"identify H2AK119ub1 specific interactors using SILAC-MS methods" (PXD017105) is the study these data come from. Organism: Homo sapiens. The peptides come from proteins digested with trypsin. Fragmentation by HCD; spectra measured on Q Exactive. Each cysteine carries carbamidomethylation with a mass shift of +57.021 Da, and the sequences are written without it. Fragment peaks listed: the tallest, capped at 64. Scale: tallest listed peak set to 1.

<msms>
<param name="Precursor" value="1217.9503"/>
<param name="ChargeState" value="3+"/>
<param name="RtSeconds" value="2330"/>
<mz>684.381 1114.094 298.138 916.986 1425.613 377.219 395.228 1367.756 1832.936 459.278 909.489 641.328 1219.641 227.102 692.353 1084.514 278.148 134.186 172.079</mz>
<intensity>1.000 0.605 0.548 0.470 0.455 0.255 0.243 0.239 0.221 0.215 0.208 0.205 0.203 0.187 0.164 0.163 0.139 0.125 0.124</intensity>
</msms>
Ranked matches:
#1 VSR[+10.0083]GDQESPDACLPPTVPEAPAPPQK[+8.0142]PLNSQSQK[+8.0142] | tentative, 60%
Precursor neutral mass: 3650.829 Da
Fragment annotation: 684.381: y12++; 1114.094: y21++; 298.138: int. PEA; 916.986: y17++; 1425.613: b13; 395.228: int. PPTV; 1367.756: y12; 1832.936: y17; 459.278: int. PPQK[+8.0142]; 909.489: y8; 227.102: int. PE